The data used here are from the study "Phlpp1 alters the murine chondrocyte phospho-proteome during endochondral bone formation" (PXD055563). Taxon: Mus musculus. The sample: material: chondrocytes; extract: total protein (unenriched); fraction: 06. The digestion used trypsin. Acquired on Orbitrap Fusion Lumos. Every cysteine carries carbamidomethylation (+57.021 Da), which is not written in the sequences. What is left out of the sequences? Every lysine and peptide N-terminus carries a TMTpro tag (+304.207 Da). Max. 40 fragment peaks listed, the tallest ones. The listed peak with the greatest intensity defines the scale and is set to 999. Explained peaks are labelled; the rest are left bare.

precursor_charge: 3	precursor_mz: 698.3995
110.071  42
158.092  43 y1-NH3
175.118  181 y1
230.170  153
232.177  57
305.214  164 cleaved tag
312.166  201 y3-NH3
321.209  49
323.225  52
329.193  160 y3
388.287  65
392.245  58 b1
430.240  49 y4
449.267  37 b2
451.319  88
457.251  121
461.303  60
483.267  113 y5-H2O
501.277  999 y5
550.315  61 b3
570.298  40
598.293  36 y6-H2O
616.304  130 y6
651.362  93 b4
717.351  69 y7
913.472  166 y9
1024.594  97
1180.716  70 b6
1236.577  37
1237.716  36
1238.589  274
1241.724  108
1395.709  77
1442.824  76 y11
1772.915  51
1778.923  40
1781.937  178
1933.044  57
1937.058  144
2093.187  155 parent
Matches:
1. SGTTPKPVTN(deam)ATPGR	0.99
Elemental formula: C78[13C]14H155N21[15N]4O29
Error: -0.3 ppm
Intensity explained: 61%
Cleavages seen: 11 of 14
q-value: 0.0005
Measured neutral mass: 2092.177 Da